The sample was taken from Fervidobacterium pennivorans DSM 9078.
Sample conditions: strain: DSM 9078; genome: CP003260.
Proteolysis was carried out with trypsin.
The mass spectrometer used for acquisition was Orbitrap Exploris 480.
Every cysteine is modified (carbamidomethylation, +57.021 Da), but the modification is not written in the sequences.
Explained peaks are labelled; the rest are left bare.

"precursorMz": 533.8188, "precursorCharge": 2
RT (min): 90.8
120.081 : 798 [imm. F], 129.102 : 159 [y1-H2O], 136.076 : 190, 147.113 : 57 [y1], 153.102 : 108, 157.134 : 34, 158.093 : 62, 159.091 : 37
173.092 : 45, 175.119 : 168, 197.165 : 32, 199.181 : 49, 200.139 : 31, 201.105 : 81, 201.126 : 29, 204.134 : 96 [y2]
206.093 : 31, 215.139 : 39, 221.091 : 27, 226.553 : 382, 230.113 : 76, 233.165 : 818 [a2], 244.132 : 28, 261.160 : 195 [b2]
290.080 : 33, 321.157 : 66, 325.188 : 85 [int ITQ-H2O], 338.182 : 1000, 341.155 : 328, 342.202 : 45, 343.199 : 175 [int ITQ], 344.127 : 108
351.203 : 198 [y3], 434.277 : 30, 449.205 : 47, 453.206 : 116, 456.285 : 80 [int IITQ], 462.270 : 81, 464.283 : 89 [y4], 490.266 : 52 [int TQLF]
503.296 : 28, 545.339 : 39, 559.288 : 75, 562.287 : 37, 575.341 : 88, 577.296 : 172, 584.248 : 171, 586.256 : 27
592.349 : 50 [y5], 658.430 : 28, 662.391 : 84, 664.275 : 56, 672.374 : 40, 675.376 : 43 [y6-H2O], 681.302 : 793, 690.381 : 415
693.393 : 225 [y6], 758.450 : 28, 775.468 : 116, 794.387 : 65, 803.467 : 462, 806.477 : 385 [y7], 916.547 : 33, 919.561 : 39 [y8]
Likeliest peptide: FIITQLFGK - low / FIITQIFGK - low
Measured neutral mass: 1065.623 Da
Likely also present: KGYLDLLIPMDYR, 3+, precursor 532.95. Ions: y1 = 175.119; y2 = 338.182; y3 = 453.206; b4 = 462.270; b5 = 577.296; y4 = 584.248; y5 = 681.302; b6 = 690.381; y6 = 794.387; b7 = 803.467; b8 = 916.547